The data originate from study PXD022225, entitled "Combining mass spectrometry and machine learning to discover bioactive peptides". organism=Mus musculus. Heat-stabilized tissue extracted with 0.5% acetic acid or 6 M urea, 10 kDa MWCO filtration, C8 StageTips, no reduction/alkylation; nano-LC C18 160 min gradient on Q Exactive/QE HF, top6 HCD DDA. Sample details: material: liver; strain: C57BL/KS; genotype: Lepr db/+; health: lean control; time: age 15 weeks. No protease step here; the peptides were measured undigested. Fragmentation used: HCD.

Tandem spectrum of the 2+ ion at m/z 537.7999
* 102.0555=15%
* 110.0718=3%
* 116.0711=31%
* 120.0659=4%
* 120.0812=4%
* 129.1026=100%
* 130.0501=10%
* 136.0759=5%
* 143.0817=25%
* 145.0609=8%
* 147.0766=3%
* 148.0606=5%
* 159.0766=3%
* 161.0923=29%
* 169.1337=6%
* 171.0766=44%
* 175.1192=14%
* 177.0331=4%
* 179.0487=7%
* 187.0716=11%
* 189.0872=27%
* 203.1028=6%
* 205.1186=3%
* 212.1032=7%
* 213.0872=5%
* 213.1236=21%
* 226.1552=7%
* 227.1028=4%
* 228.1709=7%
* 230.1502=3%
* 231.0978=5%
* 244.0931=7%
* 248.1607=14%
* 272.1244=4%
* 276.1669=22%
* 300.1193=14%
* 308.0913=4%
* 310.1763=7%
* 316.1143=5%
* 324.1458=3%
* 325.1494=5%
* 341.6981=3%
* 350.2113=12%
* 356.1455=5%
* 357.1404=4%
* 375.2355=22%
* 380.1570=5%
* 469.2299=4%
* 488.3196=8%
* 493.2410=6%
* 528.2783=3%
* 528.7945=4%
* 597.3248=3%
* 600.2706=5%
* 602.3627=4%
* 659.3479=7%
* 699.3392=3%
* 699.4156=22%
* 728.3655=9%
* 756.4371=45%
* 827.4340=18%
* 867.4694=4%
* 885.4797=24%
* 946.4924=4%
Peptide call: KPEELMVKT
Reliability: probable, 90%
Calculated monoisotopic mass: 1073.5791 Da
Cleavages seen: 6 of 8
From protein: Heat shock protein beta-8 (Hspb8, Q9JK92)
Protein positions: 106-114
Protein's organism: Mus musculus
Observed mass: 1073.585 Da
Stretches of unproven order: E3-L5
Peaks accounted for:
- b7+, 827.43
- y1-H2O+, 102.06
- y2+, 248.16
- b6+, 728.37
- b2+, 226.16
- y1+, 120.07
- y8+, 946.49
- precursor-H2O++, 528.79
- b5+, 597.32
- y2-H2O+, 230.15